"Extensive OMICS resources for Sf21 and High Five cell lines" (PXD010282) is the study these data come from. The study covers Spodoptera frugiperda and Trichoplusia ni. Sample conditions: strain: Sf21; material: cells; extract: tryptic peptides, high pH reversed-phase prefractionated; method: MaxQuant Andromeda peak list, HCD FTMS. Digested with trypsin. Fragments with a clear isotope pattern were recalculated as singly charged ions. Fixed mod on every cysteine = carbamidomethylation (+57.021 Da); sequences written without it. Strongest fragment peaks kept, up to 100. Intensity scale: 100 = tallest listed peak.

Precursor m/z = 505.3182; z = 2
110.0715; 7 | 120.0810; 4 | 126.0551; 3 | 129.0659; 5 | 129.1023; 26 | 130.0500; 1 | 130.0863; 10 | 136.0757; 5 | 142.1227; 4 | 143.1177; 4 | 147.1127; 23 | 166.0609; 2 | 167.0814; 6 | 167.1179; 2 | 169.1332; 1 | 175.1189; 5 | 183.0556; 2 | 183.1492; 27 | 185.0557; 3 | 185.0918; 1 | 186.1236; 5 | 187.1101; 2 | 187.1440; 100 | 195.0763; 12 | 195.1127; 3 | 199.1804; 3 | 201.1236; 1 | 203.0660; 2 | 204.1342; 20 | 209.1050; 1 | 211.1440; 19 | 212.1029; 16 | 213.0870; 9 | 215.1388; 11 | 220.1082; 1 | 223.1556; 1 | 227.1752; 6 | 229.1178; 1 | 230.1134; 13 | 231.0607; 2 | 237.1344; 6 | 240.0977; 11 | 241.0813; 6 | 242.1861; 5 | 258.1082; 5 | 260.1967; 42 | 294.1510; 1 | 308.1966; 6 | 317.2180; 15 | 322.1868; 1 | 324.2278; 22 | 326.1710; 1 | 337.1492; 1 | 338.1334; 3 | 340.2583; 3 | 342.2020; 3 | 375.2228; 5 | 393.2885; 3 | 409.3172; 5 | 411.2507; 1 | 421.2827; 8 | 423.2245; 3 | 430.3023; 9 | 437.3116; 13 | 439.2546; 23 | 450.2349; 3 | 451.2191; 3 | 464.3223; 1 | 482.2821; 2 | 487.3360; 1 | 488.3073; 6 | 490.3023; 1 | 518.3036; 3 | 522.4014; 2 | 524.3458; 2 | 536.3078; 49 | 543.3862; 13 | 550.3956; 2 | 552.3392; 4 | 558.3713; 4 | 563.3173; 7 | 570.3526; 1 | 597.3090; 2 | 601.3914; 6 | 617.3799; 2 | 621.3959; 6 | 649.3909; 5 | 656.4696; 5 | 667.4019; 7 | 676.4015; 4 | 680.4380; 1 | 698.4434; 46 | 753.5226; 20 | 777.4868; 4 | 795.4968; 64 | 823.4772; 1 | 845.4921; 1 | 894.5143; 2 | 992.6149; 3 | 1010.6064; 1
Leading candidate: TIPPLLDLK (secure, 99%)
Mods: none
Explained intensity: 55%
Measured neutral mass: 1008.622 Da
Fragment matches:
  187.1440 a2
  795.4968 y7
  536.3078 internal PPLLD
  698.4434 y6
  260.1967 y2
  129.1023 y1-H2O
  147.1127 y1
  439.2546 internal PLLD
  324.2278 internal PLL
  215.1388 b2
  130.0863 y1-NH3
  421.2827 internal IPPL
  308.1966 internal IPP
  488.3073 y4
  601.3914 y5
  375.2228 y3
  649.3909 internal PPLLDL
  242.1861 y2-H2O
  777.4868 y7-H2O
  552.3392 internal PLLDL
  342.2020 internal LLD
  680.4380 y6-H2O